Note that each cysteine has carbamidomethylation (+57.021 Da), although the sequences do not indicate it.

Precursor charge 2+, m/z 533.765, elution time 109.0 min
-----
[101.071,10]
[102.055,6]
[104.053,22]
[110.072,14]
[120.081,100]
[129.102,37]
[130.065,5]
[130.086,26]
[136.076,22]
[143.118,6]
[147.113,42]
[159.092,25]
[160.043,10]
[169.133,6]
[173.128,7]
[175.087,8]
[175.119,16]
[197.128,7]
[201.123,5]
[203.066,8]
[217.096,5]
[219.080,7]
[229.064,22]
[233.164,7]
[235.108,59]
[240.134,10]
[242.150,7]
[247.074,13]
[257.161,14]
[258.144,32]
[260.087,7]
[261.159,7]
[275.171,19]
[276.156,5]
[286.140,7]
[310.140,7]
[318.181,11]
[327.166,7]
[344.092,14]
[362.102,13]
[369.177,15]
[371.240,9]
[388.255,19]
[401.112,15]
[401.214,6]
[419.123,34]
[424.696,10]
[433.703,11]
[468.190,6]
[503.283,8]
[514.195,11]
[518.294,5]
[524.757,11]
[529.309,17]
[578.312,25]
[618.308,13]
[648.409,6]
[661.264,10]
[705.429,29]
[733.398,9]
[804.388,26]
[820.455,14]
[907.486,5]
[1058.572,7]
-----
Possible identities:
1. (fo)-MSDGLFLQK (prob. 85%)
Mods: formylation on the N-terminus; Elemental formula: C47H75N11O15S; Share of listed intensity explained: 61%; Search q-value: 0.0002
Annotation:
| m/z | ion |
|---|---|
| 147.113 | y(1) |
| 275.171 | y(2) |
| 388.255 | y(3) |
| 648.409 | y(5) |
| 705.429 | y(6) |
| 820.455 | y(7) |
| 907.486 | y(8) |
| 160.043 | b(1) |
| 247.074 | b(2) |
| 362.102 | b(3) |
| 419.123 | b(4) |
| 129.102 | y(1)-H2O |
| 130.086 | y(1)-NH3 |
| 257.161 | y(2)-H2O |
| 258.144 | y(2)-NH3 |
| 518.294 | y(4)-NH3 |
| 229.064 | b(2)-H2O |
| 344.092 | b(3)-H2O |
| 401.112 | b(4)-H2O |
| 514.195 | b(5)-H2O |
| 661.264 | b(6)-H2O |
| 219.080 | a(2) |
| 524.757 | parent-H2O 2+ |
| 203.066 | internal SD |
| 233.164 | internal LF-CO |
| 242.150 | internal LQ |
| 260.087 | internal SDG |
| 261.159 | internal LF |
| 286.140 | internal DGL |
| 318.181 | internal GLF |
| 101.071 | imm(Q) |
| 104.053 | imm(M) |
| 120.081 | imm(F) |

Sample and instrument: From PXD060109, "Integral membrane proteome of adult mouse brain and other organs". Material from Mus musculus was analysed. Conditions of this sample: genotype: wild type; material: skeletal muscle; extract: integral membrane fraction (carbonate-extracted); time: adult. Protease used: trypsin.